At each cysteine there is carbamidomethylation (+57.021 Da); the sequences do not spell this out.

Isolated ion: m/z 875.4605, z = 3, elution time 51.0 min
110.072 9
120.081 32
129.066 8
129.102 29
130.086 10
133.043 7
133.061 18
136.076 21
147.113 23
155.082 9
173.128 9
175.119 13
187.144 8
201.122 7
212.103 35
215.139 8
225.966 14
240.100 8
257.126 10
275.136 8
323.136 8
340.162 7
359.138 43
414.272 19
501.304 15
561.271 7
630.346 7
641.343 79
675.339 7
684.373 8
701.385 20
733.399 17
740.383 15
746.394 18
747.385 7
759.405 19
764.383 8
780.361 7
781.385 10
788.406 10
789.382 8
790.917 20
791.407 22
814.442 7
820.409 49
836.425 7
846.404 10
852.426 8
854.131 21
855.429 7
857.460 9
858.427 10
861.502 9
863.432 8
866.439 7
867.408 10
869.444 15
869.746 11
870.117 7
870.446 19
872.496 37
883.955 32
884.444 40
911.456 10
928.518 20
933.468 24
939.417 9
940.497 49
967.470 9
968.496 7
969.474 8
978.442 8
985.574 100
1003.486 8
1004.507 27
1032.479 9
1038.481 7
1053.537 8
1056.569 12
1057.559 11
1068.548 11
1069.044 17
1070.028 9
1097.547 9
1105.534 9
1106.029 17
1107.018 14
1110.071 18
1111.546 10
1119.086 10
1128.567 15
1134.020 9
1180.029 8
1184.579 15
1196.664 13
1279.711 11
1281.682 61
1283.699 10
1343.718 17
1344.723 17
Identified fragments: y1 +K 147.113, y4 +PAV 414.272, y5 +S 501.304, y6 +E 630.346, y7 +A 701.385, y9 +NL 928.518, y10 +Q 1056.569, y13 +PGA 1281.682, y13++ 641.343, y17++ 820.409, b5 561.271, b7 +VV 759.405, b8 +L 872.496, b9 +L 985.574, b12 +PGG 1196.664, b13 +M(+15.99) 1343.718, y1-H2O 129.102, y1-NH3 130.086, b13-CH4SO 1279.711, b15-H2O++ 740.383, b21-H2O++ 1053.537, b22-NH3++ 1097.547, prec-CH4SO+++ 854.131, int. PGG 212.103, int. GAQ 257.126, int. PGGM(+15.99) 359.138, immonium Y 136.076, b13 isotope 1344.723
Peptide call: KGPYDVVLLPGGM(+15.99)PGAQNLAESPAVK, 99%
Elemental formula: C117H190N30O36S
Precursor error: -3.2 ppm
Explained intensity: 45%
Bond coverage: 13 of 25
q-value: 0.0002
Source protein: protein deglycase (park7, A0A6A4SJZ4)
Position in protein: 63-88
Protein's organism: Scophthalmus maximus
Stretches of unproven order: K1-D5, P10-G12, P14-A16, N18-L19, P23-V25

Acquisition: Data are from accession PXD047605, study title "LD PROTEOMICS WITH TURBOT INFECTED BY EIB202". Sample: Scophthalmus maximus. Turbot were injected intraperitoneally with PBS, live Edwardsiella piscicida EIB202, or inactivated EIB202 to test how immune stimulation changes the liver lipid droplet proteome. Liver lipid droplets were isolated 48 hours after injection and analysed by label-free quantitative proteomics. The sample: material: liver lipid droplets; time: 48 hours post-injection; treatment: PBS injection (control). The digestion used trypsin. Data were collected with HCD fragmentation on Q Exactive HF.